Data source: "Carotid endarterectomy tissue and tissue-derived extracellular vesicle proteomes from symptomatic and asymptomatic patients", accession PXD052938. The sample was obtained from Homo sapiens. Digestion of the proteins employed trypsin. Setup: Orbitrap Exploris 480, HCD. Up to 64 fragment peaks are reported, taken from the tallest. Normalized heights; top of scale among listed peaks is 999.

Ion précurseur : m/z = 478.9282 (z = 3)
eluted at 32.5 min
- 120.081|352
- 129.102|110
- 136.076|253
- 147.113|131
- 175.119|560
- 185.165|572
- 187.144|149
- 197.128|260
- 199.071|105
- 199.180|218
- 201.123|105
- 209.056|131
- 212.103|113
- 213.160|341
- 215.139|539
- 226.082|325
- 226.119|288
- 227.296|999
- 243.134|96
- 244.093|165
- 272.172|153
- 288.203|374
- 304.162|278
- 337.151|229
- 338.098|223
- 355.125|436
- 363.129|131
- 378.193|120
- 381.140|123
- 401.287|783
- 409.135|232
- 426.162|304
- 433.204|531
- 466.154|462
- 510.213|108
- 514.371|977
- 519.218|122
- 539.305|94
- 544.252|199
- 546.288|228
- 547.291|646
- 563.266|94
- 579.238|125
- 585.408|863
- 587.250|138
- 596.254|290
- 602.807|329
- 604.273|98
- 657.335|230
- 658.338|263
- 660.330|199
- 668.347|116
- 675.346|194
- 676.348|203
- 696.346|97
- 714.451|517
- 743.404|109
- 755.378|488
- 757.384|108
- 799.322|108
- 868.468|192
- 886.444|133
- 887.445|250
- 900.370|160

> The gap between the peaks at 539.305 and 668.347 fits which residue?
Gap of 129.042 observed, consistent with residue mass 129.043 for glutamate (E).

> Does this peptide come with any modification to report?
No modifications to list.

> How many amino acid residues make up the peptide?
Residues: 12.

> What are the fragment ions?
y1 175.119, a2 185.165, b2 213.160, y6^2+ 378.193, y4 539.305, y9^2+ 547.291, y10-H2O^2+ 602.807, y5 668.347, y6 755.378, y7 868.468

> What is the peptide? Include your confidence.
LVEPQISELNHR [99%]
Likely co-fragmented peptide: EFRELPNIEER/3 at m/z 477.91, with y2 304.162, y3 433.204, y4 546.288, y5 660.330, b5 675.346, y6 757.384, b7 886.444